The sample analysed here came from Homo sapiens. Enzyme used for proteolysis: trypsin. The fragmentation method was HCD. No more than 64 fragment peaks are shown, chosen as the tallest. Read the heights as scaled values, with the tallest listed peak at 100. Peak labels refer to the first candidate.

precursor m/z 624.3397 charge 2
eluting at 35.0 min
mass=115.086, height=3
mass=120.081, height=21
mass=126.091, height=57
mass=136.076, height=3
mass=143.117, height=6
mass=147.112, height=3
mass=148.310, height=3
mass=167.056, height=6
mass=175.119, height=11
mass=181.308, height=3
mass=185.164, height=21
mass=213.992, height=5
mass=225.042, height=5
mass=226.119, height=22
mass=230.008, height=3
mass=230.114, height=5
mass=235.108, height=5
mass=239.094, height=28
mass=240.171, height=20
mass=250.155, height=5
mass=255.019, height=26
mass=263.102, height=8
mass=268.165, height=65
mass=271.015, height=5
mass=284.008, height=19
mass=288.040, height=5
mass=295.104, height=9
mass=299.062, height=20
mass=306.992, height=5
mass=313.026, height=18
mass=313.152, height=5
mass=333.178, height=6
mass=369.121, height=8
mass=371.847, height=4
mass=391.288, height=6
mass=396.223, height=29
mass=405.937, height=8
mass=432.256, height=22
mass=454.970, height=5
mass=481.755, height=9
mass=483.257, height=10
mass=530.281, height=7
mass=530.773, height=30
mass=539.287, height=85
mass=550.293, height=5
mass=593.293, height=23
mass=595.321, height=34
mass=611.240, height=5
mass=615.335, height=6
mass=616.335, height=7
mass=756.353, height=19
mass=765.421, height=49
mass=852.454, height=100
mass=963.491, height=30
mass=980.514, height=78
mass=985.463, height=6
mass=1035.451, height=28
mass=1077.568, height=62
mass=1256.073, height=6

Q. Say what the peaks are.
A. y1 = 175.119 | y4 = 432.256 | y5 = 595.321 | y7 = 765.421 | y8 = 852.454 | y9 = 980.514 | y10 = 1077.568 | y10^2 = 539.287 | b2 = 268.165 | b3 = 396.223 | b4 = 483.257 | y9-NH3 = 963.491 | y9-H2O^2 = 481.755 | y10-H2O^2 = 530.281 | y10-NH3^2 = 530.773 | b2-H2O = 250.155 | a1 = 143.117 | a2 = 240.171 | p-H2O^2 = 615.335 | int(PQ) = 226.119 | int(YA) = 235.108 | int(PQS) = 313.152 | Y immonium = 136.076

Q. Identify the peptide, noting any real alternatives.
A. (+42.01)-KPQSGLYASVR
Chance of being right: 95%

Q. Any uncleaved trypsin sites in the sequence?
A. No.